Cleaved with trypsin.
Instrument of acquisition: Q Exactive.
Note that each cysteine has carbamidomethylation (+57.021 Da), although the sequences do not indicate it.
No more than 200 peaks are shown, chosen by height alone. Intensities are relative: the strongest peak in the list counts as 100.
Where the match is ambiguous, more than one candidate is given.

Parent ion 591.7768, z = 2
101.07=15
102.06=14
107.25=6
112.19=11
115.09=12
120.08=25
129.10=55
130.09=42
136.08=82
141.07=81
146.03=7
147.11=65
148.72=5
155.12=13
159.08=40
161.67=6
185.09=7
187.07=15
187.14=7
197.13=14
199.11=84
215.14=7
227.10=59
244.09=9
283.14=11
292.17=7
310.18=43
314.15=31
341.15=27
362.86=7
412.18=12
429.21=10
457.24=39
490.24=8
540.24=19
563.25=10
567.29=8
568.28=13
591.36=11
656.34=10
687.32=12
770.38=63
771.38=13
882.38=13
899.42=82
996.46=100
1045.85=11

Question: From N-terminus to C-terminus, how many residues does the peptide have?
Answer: Residues: 10.

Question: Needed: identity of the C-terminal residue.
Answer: Lysine, K.

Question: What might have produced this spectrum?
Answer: ADPENAQFYK (99%)

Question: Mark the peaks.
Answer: 996.46 (y8), 199.11 (PE-CO internal), 136.08 (imm Y), 899.42 (y7), 147.11 (y1), 770.38 (y6), 227.10 (PE internal), 129.10 (y1-H2O), 310.18 (y2), 130.09 (y1-NH3), 159.08 (a2), 457.24 (y3), 314.15 (NAQ internal), 341.15 (PEN internal), 120.08 (imm F), 540.24 (PENAQ internal), 187.07 (b2), 101.07 (imm Q), 102.06 (imm E), 882.38 (y7-NH3), 568.28 (y4-NH3), 412.18 (PENA internal), 656.34 (y5), 244.09 (EN internal), 567.29 (y4-H2O), 490.24 (y8-NH3(2+)), 292.17 (y2-H2O)